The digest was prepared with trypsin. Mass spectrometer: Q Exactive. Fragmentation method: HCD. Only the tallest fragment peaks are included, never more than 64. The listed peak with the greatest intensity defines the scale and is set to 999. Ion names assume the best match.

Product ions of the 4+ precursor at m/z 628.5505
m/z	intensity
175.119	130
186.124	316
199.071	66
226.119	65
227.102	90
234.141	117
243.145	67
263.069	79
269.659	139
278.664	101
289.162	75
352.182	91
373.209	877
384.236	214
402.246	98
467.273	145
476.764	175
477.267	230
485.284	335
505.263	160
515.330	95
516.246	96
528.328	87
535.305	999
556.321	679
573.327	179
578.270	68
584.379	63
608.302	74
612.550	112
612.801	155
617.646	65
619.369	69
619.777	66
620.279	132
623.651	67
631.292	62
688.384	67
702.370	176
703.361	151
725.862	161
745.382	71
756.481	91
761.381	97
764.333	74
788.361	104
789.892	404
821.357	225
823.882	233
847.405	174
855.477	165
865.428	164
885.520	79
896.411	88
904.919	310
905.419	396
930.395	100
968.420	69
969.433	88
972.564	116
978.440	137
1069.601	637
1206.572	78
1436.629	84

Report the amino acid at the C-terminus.
Residue: lysine (K).

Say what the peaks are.
373.209 y3 | 556.321 b5 | 789.892 y14(2+) | 905.419 b16(2+) | 485.284 b4 | 904.919 y16(2+) | 823.882 b15(2+) | 384.236 b3 | 573.327 y5 | 702.370 y6 | 847.405 y15(2+) | 865.428 y7 | 725.862 y12(2+) | 612.801 prec-64(4+) iso1 | 703.361 b6 | 467.273 b4-18 | 269.659 b5-18(2+) | 978.440 y17(2+) | 234.141 b4-18(2+) | 612.550 prec-64(4+) | 788.361 b14(2+) | 278.664 b5(2+) | 761.381 y13(2+) | 352.182 b6(2+) | 227.102 internal PE | 896.411 b16-18(2+) | 969.433 y17-18(2+) | 528.328 a5 | 263.069 internal M(+15.99)D | 243.145 b4(2+)

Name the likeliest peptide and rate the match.
RVQTAM(+15.99)DDGATRQEAYESIPEK
Confidence in the match: 99%
Likely also present: GKPSEQLLINR (2+), giving 175.119 y1 | 186.124 b2 | 289.162 y2 | 402.246 y3 | 515.330 y4 | 885.520 y7 | 1069.601 y9